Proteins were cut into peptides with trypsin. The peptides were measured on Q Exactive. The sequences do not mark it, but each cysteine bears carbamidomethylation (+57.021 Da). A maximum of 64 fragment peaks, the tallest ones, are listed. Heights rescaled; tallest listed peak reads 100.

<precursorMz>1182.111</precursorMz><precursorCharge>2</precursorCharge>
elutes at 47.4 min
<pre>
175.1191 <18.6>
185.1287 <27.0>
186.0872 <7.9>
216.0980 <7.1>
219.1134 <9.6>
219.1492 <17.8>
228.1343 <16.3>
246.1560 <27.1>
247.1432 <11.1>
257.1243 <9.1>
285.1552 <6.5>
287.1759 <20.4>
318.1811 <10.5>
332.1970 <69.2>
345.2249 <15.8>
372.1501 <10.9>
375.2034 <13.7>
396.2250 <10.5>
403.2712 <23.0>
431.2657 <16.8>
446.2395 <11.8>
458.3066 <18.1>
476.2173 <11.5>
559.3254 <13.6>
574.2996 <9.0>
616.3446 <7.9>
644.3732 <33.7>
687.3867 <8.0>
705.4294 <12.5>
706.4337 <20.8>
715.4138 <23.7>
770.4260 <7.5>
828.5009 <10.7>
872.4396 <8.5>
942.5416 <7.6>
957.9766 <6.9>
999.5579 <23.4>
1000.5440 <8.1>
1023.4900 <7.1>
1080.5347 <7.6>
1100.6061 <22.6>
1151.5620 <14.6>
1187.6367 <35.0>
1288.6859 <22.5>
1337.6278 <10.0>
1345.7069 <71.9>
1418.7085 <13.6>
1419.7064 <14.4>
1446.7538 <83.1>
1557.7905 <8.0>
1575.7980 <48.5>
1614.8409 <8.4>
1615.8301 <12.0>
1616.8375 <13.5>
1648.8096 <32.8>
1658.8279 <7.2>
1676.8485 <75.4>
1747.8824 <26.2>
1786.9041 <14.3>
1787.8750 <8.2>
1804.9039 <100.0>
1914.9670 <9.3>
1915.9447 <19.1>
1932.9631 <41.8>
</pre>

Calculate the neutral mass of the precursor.
The expression (m/z − 1.00728) × 2 evaluates to 2362.207 Da.

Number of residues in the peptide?
Residues: 24.

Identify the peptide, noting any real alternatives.
1. IAFVQGATETGTSTGNLAGELVAR, very high, 99%

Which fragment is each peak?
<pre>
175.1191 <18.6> y1
185.1287 <27.0> b2
186.0872 <7.9> int(QG)
216.0980 <7.1> unassigned
219.1134 <9.6> int(AF)
219.1492 <17.8> int(FV-CO)
228.1343 <16.3> int(VQ)
246.1560 <27.1> y2
247.1432 <11.1> int(FV)
257.1243 <9.1> int(QGA)
285.1552 <6.5> int(VQG)
287.1759 <20.4> unassigned
318.1811 <10.5> int(AFV)
332.1970 <69.2> b3
345.2249 <15.8> y3
372.1501 <10.9> unassigned
375.2034 <13.7> int(FVQ)
396.2250 <10.5> unassigned
403.2712 <23.0> a4
431.2657 <16.8> b4
446.2395 <11.8> int(AFVQ)
458.3066 <18.1> y4
476.2173 <11.5> unassigned
559.3254 <13.6> b5
574.2996 <9.0> unassigned
616.3446 <7.9> b6
644.3732 <33.7> y6
687.3867 <8.0> b7
705.4294 <12.5> unassigned
706.4337 <20.8> unassigned
715.4138 <23.7> y7
770.4260 <7.5> b8-H2O
828.5009 <10.7> y8
872.4396 <8.5> unassigned
942.5416 <7.6> y9
957.9766 <6.9> y20-H2O++
999.5579 <23.4> y10
1000.5440 <8.1> unassigned
1023.4900 <7.1> unassigned
1080.5347 <7.6> unassigned
1100.6061 <22.6> y11
1151.5620 <14.6> unassigned
1187.6367 <35.0> y12
1288.6859 <22.5> y13
1337.6278 <10.0> unassigned
1345.7069 <71.9> y14
1418.7085 <13.6> unassigned
1419.7064 <14.4> unassigned
1446.7538 <83.1> y15
1557.7905 <8.0> y16-H2O
1575.7980 <48.5> y16
1614.8409 <8.4> unassigned
1615.8301 <12.0> unassigned
1616.8375 <13.5> unassigned
1648.8096 <32.8> b17
1658.8279 <7.2> y17-H2O
1676.8485 <75.4> y17
1747.8824 <26.2> y18
1786.9041 <14.3> y19-H2O
1787.8750 <8.2> y19-NH3
1804.9039 <100.0> y19
1914.9670 <9.3> y20-H2O
1915.9447 <19.1> y20-NH3
1932.9631 <41.8> y20
</pre>

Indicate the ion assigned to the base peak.
m/z 1804.9039 is labelled y19, which refers to the last 19 residues (GATETGTSTGNLAGELVAR), charge 1+.

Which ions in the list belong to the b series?
b2, b3, b4, b5, b6, b7 and b17.

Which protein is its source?
Lipoprotein (MXAN_1981, Q1DAV7), residues 183 to 206.

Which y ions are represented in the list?
y1, y2, y3, y4, y6, y7, y8, y9, y10, y11, y12, y13, y14, y15, y16, y17, y18, y19 and y20.